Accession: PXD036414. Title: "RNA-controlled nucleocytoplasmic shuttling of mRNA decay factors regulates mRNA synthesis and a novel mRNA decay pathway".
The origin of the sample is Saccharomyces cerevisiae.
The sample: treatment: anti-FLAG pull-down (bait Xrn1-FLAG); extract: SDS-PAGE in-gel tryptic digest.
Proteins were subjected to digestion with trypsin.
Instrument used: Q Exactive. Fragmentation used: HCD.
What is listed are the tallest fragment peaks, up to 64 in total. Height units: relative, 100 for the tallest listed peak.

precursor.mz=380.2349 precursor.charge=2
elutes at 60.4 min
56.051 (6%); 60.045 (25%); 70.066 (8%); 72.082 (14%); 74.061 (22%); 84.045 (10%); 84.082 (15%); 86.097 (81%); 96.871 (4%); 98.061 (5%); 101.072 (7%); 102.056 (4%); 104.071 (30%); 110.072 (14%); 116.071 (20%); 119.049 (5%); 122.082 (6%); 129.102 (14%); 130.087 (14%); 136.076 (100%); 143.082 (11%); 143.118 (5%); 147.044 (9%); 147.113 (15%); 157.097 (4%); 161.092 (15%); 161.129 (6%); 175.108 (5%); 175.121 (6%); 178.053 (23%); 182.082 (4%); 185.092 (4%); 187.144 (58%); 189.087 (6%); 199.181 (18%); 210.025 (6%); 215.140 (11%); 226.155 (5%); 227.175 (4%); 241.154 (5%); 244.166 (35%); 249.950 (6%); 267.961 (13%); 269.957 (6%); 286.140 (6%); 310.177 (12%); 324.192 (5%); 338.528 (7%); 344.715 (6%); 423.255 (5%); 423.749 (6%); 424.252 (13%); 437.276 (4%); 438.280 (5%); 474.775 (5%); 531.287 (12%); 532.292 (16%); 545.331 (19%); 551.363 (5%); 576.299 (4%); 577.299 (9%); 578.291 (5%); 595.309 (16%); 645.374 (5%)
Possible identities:
1. TLSTIPK (75%)
Observed mass: 758.455 Da
Annotation:
56.051 (6%) [?]; 60.045 (25%) [imm(S)]; 70.066 (8%) [imm(P)]; 72.082 (14%) [?]; 74.061 (22%) [a1]; 84.045 (10%) [?]; 84.082 (15%) [imm(K-NH3)]; 86.097 (81%) [imm(L/I)]; 96.871 (4%) [?]; 98.061 (5%) [?]; 101.072 (7%) [?]; 102.056 (4%) [?]; 104.071 (30%) [?]; 110.072 (14%) [?]; 116.071 (20%) [?]; 119.049 (5%) [?]; 122.082 (6%) [?]; 129.102 (14%) [y1-H2O]; 130.087 (14%) [y1-NH3]; 136.076 (100%) [?]; 143.082 (11%) [?]; 143.118 (5%) [?]; 147.044 (9%) [?]; 147.113 (15%) [y1]; 157.097 (4%) [?]; 161.092 (15%) [?]; 161.129 (6%) [?]; 175.108 (5%) [?]; 175.121 (6%) [?]; 178.053 (23%) [?]; 182.082 (4%) [?]; 185.092 (4%) [?]; 187.144 (58%) [a2]; 189.087 (6%) [?]; 199.181 (18%) [?]; 210.025 (6%) [?]; 215.140 (11%) [b2]; 226.155 (5%) [y2-H2O]; 227.175 (4%) [?]; 241.154 (5%) [?]; 244.166 (35%) [y2]; 249.950 (6%) [?]; 267.961 (13%) [?]; 269.957 (6%) [?]; 286.140 (6%) [?]; 310.177 (12%) [?]; 324.192 (5%) [?]; 338.528 (7%) [?]; 344.715 (6%) [?]; 423.255 (5%) [?]; 423.749 (6%) [?]; 424.252 (13%) [?]; 437.276 (4%) [?]; 438.280 (5%) [?]; 474.775 (5%) [?]; 531.287 (12%) [?]; 532.292 (16%) [?]; 545.331 (19%) [y5]; 551.363 (5%) [?]; 576.299 (4%) [?]; 577.299 (9%) [?]; 578.291 (5%) [?]; 595.309 (16%) [?]; 645.374 (5%) [?]